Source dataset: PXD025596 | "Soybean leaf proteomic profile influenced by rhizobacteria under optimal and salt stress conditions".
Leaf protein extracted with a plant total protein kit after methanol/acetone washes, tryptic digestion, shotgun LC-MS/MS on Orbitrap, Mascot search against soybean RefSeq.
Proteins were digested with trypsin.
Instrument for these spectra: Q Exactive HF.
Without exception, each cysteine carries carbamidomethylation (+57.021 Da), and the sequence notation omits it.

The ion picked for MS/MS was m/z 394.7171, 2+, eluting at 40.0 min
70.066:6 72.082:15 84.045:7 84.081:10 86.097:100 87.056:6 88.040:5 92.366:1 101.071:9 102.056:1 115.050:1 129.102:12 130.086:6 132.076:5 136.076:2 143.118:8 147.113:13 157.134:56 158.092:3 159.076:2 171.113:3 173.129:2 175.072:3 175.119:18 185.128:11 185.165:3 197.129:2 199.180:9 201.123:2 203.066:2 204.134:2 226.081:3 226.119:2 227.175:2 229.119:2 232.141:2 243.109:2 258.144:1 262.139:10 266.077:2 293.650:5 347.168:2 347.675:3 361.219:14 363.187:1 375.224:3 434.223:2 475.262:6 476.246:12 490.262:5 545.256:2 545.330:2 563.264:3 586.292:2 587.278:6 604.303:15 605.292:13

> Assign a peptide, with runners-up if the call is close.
{"ALQDSVR": "95%"}

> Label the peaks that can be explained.
175.12	y1 +R
361.22	y3 +SV
476.25	y4 +D
604.30	y5 +Q
185.13	b2 +AL
158.09	y1-NH3
586.29	y5-H2O
587.28	y5-NH3
293.65	y5-H2O++
157.13	a2
175.07	int(DS-CO)
203.07	int(DS)
72.08	V immonium
84.05	Q-NH3 immonium
86.10	L/I immonium
88.04	D immonium
101.07	Q immonium

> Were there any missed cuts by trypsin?
The peptide contains none.

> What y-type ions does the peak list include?
y1, y3, y4 and y5.

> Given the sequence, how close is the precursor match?
Calculated m/z: 394.7167; error: +1.1 ppm.

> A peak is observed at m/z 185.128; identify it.
The annotation at m/z 185.128 is b2, which stands for the first 2 residues (AL), charge 1+.